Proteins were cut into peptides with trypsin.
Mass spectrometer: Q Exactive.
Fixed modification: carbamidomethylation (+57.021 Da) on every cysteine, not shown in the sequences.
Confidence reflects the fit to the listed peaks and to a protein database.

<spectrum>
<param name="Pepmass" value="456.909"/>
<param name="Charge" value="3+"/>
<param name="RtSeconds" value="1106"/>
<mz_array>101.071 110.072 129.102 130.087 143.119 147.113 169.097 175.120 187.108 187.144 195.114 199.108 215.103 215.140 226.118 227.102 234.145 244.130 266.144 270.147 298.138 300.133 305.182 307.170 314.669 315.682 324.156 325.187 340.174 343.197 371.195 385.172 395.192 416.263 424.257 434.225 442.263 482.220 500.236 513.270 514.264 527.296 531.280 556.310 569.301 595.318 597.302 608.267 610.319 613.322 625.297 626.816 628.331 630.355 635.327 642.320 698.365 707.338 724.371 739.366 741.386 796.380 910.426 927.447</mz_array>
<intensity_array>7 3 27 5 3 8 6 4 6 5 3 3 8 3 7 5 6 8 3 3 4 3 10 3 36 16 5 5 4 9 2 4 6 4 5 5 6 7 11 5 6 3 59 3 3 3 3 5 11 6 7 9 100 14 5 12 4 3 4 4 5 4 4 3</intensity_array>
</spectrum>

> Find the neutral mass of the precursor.
It comes to 1367.705 Da, via (m/z − 1.00728) × 3.

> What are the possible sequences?
VDKVNGQPPEASK (prob. 99%)

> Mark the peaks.
imm. Q	101.071
y1-H2O	129.102
y1-NH3	130.087
y1	147.113
a2	187.108
internal PP	195.114
internal PE-CO	199.108
b2	215.103
internal QP	226.118
internal PE	227.102
y2	234.145
internal DK	244.130
y5++	266.144
b5-NH3++	270.147
internal PEA	298.138
internal NGQ	300.133
y3	305.182
b6++	307.170
y6++	314.669
internal PPE	324.156
b3-H2O	325.187
b3	343.197
b7++	371.195
internal PEAS	385.172
internal PPEA	395.192
b4-H2O	424.257
y4	434.225
b4	442.263
y5-H2O	513.270
y5	531.280
b5	556.310
y11-NH3++	569.301
b6-H2O	595.318
y6-H2O	610.319
y12-NH3++	626.816
y6	628.331
y12++	635.327
b7-NH3	724.371
y7-NH3	739.366
b7	741.386
y8-NH3	796.380
y9-NH3	910.426
y9	927.447

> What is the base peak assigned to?
The peak at m/z 628.331 is y6: the last 6 residues (PPEASK), charge 1+.

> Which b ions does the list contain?
b2, b3, b4, b5, b6 and b7.

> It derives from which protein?
Transcription termination factor Rho (rho, A0A081V4G5, Burkholderia cepacia), residues 116 to 128; number of other genes with the same peptide: 1.

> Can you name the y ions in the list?
y1, y2, y3, y4, y5, y6, y9 and y12.